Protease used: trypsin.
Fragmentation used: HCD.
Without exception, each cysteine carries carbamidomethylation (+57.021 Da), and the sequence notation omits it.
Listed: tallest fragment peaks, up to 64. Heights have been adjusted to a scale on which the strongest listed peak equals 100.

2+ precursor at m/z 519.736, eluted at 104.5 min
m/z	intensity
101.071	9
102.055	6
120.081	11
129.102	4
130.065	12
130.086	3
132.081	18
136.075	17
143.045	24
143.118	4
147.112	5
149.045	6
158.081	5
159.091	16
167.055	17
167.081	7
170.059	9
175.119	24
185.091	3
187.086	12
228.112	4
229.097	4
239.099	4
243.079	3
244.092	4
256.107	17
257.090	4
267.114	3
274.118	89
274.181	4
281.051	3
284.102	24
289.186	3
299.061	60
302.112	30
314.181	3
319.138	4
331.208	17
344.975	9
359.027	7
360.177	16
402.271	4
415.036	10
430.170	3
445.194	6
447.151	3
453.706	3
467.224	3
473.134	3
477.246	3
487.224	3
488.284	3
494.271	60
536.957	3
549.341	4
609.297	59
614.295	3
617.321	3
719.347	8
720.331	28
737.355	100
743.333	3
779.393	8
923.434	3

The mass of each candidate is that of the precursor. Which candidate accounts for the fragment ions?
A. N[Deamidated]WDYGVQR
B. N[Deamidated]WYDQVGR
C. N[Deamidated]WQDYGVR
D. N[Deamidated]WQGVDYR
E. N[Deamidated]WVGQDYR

C, N[Deamidated]WQDYGVR. Matching the b and y ions to the spectrum gives 4 for A, 5 for B, 8 for C, 6 for D and 4 for E.

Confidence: confident
Ions assigned: 101.071 -> imm. Q | 136.075 -> imm. Y | 159.091 -> imm. W | 175.119 -> y1 | 244.092 -> internal QD | 274.118 -> a2 | 284.102 -> b2-H2O | 302.112 -> b2 | 314.181 -> y3-NH3 | 331.208 -> y3 | 360.177 -> y6-H2O^2 | 430.170 -> b3 | 453.706 -> y7-NH3^2 | 477.246 -> y4-NH3 | 494.271 -> y4 | 609.297 -> y5 | 719.347 -> y6-H2O | 720.331 -> y6-NH3 | 737.355 -> y6 | 923.434 -> y7